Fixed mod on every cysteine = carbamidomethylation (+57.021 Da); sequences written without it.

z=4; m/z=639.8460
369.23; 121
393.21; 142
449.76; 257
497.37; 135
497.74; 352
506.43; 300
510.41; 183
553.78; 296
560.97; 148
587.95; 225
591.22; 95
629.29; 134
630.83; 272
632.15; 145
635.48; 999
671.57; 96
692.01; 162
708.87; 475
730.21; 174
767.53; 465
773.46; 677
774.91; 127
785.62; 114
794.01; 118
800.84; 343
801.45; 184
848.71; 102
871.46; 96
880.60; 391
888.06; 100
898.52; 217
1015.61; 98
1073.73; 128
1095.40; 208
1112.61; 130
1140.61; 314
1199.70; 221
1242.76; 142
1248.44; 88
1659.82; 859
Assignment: GTVIREEILEEITQEVAEIKEK
Certainty: 90%
Chemical formula: C111H190N28O40
Calculated monoisotopic mass: 2555.3694 Da
Share of listed intensity explained: 48%
Bond coverage: 8 of 21
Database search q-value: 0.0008
Fragment ions: 393.21 -> b7++; 449.76 -> b8++; 506.43 -> b9++; 553.78 -> y14+++; 587.95 -> y10++; 629.29 -> y5-NH3; 692.01 -> b12++; 708.87 -> y12++; 767.53 -> y19+++ or b7-H2O; 773.46 -> y13++; 785.62 -> b7; 880.60 -> b8-H2O; 898.52 -> b8; 1015.61 -> y17++; 1073.73 -> y9; 1112.61 -> a10; 1140.61 -> b10; 1199.70 -> y20++

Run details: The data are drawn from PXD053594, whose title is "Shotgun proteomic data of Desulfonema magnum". Material from Desulfonema magnum str. Montpellier was analysed. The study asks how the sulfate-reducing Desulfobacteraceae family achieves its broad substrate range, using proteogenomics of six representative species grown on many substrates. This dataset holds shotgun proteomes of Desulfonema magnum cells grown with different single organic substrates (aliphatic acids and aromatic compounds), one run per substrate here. Cell pellets lysed in urea/thiourea buffer, reduced, alkylated, in-solution trypsin digest (1 µg); nanoLC trap-column with 25 cm C18 column, 240 min gradient; captive spray ESI, amaZon speed ETD ion trap, positive mode, top-20 MS/MS. Experimental condition: material: cells; medium: benzoate; extract: whole-cell lysate, in-solution tryptic digest (shotgun). Digestion was done with trypsin. Spectra were acquired on Bruker Daltonics amaZon series. Fragments were measured at unit resolution, so match them within 0.5 m/z.